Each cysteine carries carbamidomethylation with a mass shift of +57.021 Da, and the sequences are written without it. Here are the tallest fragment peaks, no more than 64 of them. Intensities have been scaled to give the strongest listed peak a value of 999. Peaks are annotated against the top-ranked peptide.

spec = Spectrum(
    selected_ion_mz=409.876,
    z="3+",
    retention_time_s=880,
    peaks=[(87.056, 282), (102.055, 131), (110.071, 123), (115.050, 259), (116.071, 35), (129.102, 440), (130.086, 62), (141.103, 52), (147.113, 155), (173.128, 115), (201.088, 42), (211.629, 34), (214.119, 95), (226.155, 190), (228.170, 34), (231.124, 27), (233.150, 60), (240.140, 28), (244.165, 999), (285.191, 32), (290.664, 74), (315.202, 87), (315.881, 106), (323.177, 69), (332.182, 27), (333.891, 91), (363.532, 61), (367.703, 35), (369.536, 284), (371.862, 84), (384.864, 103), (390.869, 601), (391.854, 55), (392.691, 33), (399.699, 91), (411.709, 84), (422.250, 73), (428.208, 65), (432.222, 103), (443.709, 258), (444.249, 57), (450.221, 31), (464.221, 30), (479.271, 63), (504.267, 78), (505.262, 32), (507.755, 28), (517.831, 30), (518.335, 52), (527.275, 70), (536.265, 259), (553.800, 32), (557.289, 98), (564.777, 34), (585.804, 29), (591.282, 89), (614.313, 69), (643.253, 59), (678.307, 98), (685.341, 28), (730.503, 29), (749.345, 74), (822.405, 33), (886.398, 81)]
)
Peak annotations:
147.113	y1
244.165	y2
444.249	y4
591.282	y5
678.307	y6
749.345	y7
886.398	y8
443.709	y8 2+
564.777	y9 2+
479.271	b3
240.140	b3 2+
392.691	b6 2+
428.208	b7 2+
129.102	y1-H2O
130.086	y1-NH3
226.155	y2-H2O
822.405	y8-CH4SO
411.709	y8-CH4SO 2+
614.313	p 2+
102.055	imm E
110.071	imm H
Top candidate: VK(gg)HASM(ox)AEPK
How sure: 99%
Modified residues: a diglycine remnant of ubiquitin on K2 and oxidation on M6; Chemical formula: C51H86N16O17S; Cleavages seen: 9 of 9; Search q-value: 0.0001; Organism: Mus musculus; Stretches of unproven order: none

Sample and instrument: Sample species: Mus musculus. Sample conditions: material: macrophages; treatment: lipopolysaccharide; extract: K-ε-GG ubiquitin remnant peptide enrichment. The digestion used trypsin. Acquired on Q Exactive with HCD.